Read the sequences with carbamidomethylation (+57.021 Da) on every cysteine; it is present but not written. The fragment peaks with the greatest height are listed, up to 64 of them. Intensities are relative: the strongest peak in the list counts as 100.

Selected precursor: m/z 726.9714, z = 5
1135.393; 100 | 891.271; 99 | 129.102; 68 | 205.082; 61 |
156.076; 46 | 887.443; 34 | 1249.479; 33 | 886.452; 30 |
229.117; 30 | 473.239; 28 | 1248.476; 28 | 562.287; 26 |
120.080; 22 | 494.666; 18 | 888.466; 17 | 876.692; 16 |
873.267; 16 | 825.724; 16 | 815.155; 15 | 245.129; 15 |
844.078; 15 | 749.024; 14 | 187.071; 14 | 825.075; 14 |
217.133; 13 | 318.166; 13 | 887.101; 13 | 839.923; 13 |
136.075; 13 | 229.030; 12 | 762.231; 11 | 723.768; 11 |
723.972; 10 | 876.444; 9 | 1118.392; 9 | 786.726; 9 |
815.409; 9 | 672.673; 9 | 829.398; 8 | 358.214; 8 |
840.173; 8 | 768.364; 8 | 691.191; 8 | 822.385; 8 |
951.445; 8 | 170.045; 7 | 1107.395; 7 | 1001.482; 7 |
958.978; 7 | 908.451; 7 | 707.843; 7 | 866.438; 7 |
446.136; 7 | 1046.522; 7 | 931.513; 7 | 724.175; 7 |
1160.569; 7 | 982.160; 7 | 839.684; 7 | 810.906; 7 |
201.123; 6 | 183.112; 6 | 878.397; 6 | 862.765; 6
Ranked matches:
1) KFVVDVDKNIDINDVTPNCRVALRNDSYTLH (0.90)
Modified residues: only the fixed ones; Elemental formula: C157H252N46O51S; Monoisotopic mass: 3629.8260 Da; Precursor error: -1.5 ppm; Matched intensity: 15%; Protein: 26S proteasome regulatory subunit 8 (PSMC5, P62195); Species: Homo sapiens; Order not fixed by the main ion series: K1-K8, N13-D14, P17-L30
What each peak is: 120.080 = immonium F | 136.075 = immonium Y | 156.076 = y1 | 358.214 = b3-NH3 | 672.673 = y17³⁺ | 749.024 = y19³⁺ | 786.726 = y20³⁺ | 825.075 = y21³⁺ | 862.765 = y22³⁺ | 908.451 = y15²⁺ | 931.513 = b8 | 958.978 = y16²⁺

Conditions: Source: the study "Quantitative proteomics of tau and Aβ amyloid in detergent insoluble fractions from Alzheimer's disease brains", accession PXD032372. Sample: Homo sapiens. Conditions of this sample: material: frontal cortex; clinical group: Alzheimer's disease. Digestion of the proteins employed Lys-N. The instrument was Orbitrap Eclipse, and the fragmentation method was HCD.